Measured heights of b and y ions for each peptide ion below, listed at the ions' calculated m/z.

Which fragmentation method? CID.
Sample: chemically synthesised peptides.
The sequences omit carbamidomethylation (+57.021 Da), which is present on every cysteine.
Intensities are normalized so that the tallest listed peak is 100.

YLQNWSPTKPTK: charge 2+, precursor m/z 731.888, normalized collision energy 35
248.160;4 y2
277.155;7 b2
336.208;1 y6++
345.213;54 y3
379.724;1 y7++
405.213;10 b3
473.308;9 y4
519.256;8 b4
529.785;4 y9++
574.356;6 y5
593.814;44 y10++
650.356;18 y11++
658.835;10 b11++
671.409;73 y6
705.336;26 b5
758.441;100 y7
792.367;16 b6
889.420;3 b7
944.520;42 y8
990.468;4 b8
1058.563;60 y9
1118.563;21 b9
1186.621;17 y10
1215.616;2 b10
1299.706;1 y11
1316.663;6 b11

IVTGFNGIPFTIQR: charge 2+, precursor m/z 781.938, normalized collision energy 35
303.178;2 y2
314.207;1 b3
371.229;1 b4
416.262;2 y3
437.761;1 y7++
466.272;1 y8++
517.309;4 y4
518.297;3 b5
523.293;1 y9++
625.338;1 y11++
632.340;3 b6
664.378;1 y5
675.862;11 y12++
689.362;3 b7
725.396;1 y13++
761.430;100 y6
802.446;21 b8
874.515;3 y7
899.499;1 b9
931.536;9 y8
1045.579;8 y9
1046.567;5 b10
1147.615;1 b11
1192.647;2 y10
1249.669;3 y11
1260.699;2 b12
1350.716;2 y12
1388.757;1 b13
1449.785;1 y13

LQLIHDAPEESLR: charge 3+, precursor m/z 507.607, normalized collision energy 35
175.119;2 y1
188.121;1 y3++
242.150;23 b2
252.642;1 y4++
288.203;2 y2
303.192;2 b5++
317.164;1 y5++
355.234;6 b3
360.706;6 b6++
365.690;61 y6++
375.235;10 y3
396.224;21 b7++
401.209;3 y7++
468.318;2 b4
504.278;1 y4
509.272;1 b9++
527.252;20 y9++
573.793;7 b10++
583.794;14 y10++
605.377;2 b5
617.309;1 b11++
633.320;13 y5
640.336;100 y11++
673.851;1 b12++
704.365;23 y12++
720.404;3 b6
730.373;35 y6
791.441;32 b7
801.410;4 y7
888.494;1 b8
916.437;4 y8
1017.536;1 b9
1053.496;1 y9
1146.579;1 b10
1166.580;1 y10
1233.611;1 b11

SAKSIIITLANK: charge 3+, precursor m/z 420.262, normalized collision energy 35
131.081;1 y2++
144.089;1 b3++
147.113;2 y1
159.076;1 b2
223.142;5 y4++
244.147;1 b5++
261.156;6 y2
273.666;44 y5++
287.171;34 b3
300.689;21 b6++
330.208;47 y6++
332.193;70 y3
357.231;46 b7++
374.203;2 b4
386.750;7 y7++
407.755;54 b8++
443.292;1 y8++
445.277;39 y4
464.297;37 b9++
486.808;2 y9++
487.287;26 b5
499.816;10 b10++
546.325;100 y5
550.856;3 y10++
586.374;1 y11++
600.372;87 b6
659.409;35 y6
713.456;22 b7
772.493;1 y7
814.503;5 b8
885.577;1 y8
927.587;1 b9
998.624;1 b10